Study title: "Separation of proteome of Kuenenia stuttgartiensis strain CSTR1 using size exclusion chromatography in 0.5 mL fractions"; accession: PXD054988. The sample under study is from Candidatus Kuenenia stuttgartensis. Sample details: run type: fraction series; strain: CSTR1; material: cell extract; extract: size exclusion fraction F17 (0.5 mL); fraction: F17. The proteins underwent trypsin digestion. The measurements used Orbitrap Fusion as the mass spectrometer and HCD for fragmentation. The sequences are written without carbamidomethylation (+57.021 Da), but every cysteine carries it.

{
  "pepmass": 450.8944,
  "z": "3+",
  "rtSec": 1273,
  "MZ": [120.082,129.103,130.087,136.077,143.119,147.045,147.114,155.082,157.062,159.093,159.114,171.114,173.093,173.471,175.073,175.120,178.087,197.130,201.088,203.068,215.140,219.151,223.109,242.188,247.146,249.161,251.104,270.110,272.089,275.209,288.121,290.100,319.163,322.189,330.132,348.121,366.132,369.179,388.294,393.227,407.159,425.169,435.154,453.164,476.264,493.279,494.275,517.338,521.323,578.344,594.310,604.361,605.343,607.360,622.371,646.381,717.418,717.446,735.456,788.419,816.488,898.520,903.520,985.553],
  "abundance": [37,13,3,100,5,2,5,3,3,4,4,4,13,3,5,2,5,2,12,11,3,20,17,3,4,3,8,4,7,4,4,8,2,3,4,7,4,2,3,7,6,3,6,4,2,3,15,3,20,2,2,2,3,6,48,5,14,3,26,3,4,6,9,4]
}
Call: YSDSYLTAFRK
Reliability: very high
Mods: none | Calculated mass: 1349.6616 Da | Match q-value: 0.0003 | Protein's organism: Kuenenia stuttgartiensis | Measured neutral mass: 1349.661 Da | Peptide ends: one end was not made by the enzyme | Order taken from the database: A8-R10
Identified fragments: F immonium (120.082), y1-H2O (129.103), y1-NH3 (130.087), Y immonium (136.077), y1 (147.114), int(TA-H2O) (155.082), int(TA) (173.093), int(SD-CO) (175.073), int(LT-H2O) (197.130), int(SD) (203.068), int(LT) (215.140), a2 (223.109), b2 (251.104), int(SDS-H2O) (272.089), int(SDS) (290.100), b3-H2O (348.121), b3 (366.132), a4 (425.169), b4-H2O (435.154), b4 (453.164), int(TAFR) (476.264), y8++ (493.279), y4 (521.323), y10++ (594.310), y5-H2O (604.361), y5-NH3 (605.343), y5 (622.371), y6-H2O (717.446), y6 (735.456), y7 (898.520), y8 (985.553)